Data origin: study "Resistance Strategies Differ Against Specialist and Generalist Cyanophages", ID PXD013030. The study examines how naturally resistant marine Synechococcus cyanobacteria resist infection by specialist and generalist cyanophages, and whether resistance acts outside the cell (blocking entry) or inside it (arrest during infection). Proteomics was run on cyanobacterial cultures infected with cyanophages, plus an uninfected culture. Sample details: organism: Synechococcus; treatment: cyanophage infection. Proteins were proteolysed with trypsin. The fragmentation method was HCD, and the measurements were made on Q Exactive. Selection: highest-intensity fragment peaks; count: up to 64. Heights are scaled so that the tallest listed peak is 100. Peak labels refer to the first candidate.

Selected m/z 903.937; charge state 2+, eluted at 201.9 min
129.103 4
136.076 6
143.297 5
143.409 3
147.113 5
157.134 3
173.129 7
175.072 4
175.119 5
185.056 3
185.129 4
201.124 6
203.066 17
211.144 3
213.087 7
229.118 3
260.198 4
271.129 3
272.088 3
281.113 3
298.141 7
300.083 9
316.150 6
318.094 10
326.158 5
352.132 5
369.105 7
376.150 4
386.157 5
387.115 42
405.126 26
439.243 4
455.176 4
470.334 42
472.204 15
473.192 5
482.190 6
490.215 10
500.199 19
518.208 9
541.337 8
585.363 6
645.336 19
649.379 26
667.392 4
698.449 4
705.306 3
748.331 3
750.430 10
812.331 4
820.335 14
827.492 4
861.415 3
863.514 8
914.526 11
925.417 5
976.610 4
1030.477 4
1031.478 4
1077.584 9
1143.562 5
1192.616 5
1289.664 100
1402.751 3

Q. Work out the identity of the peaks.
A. [(147.113, "y1"), (260.198, "y2"), (470.334, "y4"), (585.363, "y5"), (698.449, "y6"), (827.492, "y7"), (914.526, "y8"), (1077.584, "y9"), (1192.616, "y10"), (1289.664, "y11"), (645.336, "y11²⁺"), (1402.751, "y12"), (203.066, "b2"), (318.094, "b3"), (405.126, "b4"), (518.208, "b5"), (129.103, "y1-H2O"), (185.056, "b2-H2O"), (300.083, "b3-H2O"), (387.115, "b4-H2O"), (500.199, "b5-H2O"), (175.072, "a2"), (490.215, "a5"), (173.129, "internal SL-CO"), (201.124, "internal SL"), (211.144, "internal LP"), (213.087, "internal PD"), (229.118, "internal LD"), (298.141, "internal DSL-H2O"), (316.150, "internal DSL"), (376.150, "internal PDY"), (705.306, "internal PDYSEL"), (136.076, "imm(Y)")]

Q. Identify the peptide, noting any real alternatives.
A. DSDSLPDYSELDPLLK
Certainty: 99%

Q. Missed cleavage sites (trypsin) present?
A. None present.